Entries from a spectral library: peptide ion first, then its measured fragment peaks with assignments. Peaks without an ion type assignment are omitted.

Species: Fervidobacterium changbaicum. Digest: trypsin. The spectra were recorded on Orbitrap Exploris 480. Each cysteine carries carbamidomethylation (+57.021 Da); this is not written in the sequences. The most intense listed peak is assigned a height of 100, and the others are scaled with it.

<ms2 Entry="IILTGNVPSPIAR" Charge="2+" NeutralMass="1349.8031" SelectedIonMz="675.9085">
<masses>159.08 172.07 175.12 187.14 197.13 199.18 215.14 227.18 246.16 271.14 273.12 320.69 328.22 340.26 372.19 386.20 439.27 441.31 456.29 543.32 553.82 595.35 622.36 623.35 640.38 711.44 739.44 853.49 910.51 993.55 994.54 1011.56 1106.63 1107.62 1124.64</masses>
<heights>2 3 9 5 2 62 11 57 3 2 7 2 2 7 5 5 4 2 5 3 2 2 2 5 100 2 13 13 41 2 3 56 2 3 49</heights>
<annotation>"internal TG" "internal GN" "y1+" "internal LT-CO" "internal VP" "a2+" "internal LT" "b2+" "y2+" "internal GNV" "internal TGN" "y6++" "internal ILT" "b3+" "internal TGNV" "internal LTGN" "y4-NH3+" "b4+" "y4+" "y5+" "y11-H2O++" "b6-NH3+" "y6-H2O+" "y6-NH3+" "y6+" "b7+" "y7+" "y8+" "y9+" "y10-H2O+" "y10-NH3+" "y10+" "y11-H2O+" "y11-NH3+" "y11+"</annotation>
</ms2>
Confidence in the match: 0.99

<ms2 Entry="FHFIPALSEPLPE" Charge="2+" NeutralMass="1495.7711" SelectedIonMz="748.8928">
<masses>120.08 148.06 169.10 173.13 183.15 201.12 211.14 217.08 245.11 285.13 314.13 432.20 498.25 517.29 545.29 713.38 826.46 1024.51 1042.54</masses>
<heights>15 4 4 7 10 6 4 2 100 9 2 22 5 3 11 3 4 4 9</heights>
<annotation>"imm. F" "y1+" "internal PA" "internal LS-CO" "internal IP-CO" "internal LS" "internal IP" "internal SE" "y2+" "b2+" "internal SEP" "b3+" "internal PALSE" "a4+" "b4+" "b6+" "b7+" "b9-H2O+" "b9+"</annotation>
</ms2>
Confidence in the match: 0.99

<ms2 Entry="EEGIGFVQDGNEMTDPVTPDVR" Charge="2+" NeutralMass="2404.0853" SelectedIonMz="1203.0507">
<masses>120.08 175.12 274.19 468.20 486.27 587.31 783.43 999.51 1130.54 1430.66 1545.70 1656.74 1673.74 1772.82</masses>
<heights>10 21 46 16 48 28 100 10 21 29 19 17 23 14</heights>
<annotation>"imm. F" "y1+" "y2+" "b5-H2O+" "y4+" "y5+" "y7+" "y9+" "y10+" "y13+" "y14+" "y15-NH3+" "y15+" "y16+"</annotation>
</ms2>
Confidence in the match: 0.99

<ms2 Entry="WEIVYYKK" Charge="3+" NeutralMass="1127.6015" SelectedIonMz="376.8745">
<masses>129.10 130.09 136.08 147.11 159.09 219.64 257.20 275.21 301.17 316.13 438.27 601.34 700.40</masses>
<heights>100 7 74 17 49 4 5 22 7 9 25 28 13</heights>
<annotation>"y1-H2O+" "y1-NH3+" "imm. Y" "y1+" "imm. W" "y3++" "y2-H2O+" "y2+" "y4++" "b2+" "y3+" "y4+" "y5+"</annotation>
</ms2>
Confidence in the match: 0.99